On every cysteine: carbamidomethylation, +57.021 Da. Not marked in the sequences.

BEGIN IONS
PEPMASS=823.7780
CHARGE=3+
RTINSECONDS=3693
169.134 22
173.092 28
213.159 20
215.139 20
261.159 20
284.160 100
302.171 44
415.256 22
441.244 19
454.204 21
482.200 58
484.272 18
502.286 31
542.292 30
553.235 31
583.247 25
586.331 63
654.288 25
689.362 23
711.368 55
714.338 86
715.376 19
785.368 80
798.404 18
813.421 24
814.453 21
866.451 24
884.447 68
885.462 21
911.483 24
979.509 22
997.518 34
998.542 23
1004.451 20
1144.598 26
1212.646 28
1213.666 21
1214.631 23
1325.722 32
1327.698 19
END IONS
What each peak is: y4 = 441.244, y5 +T = 542.292, y7 +GD = 714.338, y9 +VA = 884.447, y11 +FL = 1144.598, b3 +STI = 302.171, b4 +L = 415.256, b5 +S = 502.286, b12 = 1212.646, b13 +L = 1325.722, y2-H2O = 215.139, y10-H2O = 979.509, b3-H2O = 284.160, b5-H2O = 484.272, int AT = 173.092, int LV = 213.159, int LF = 261.159
Match: STILSPVSQLADLFLVAGDTHATL - fairly high
Modified residues: none
Formula: C111H181N27O36
Theoretical neutral mass: 2468.3163 Da
Backbone bonds with an ion: 9 of 23
Measured neutral mass: 2468.312 Da
Residues the ladder does not order: S1-I3, P6-D12, F14-L15, V16-A17, G18-D19, H21-L24

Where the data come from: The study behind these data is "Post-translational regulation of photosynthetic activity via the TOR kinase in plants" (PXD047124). The sample was obtained from Nicotiana benthamiana. Sample conditions: material: leaf; treatment: AZD-8055 (TOR inhibitor); dose: 10 µM. The peptides come from proteins digested with trypsin. Mass spectrometer: Q Exactive. Fragmentation method: HCD.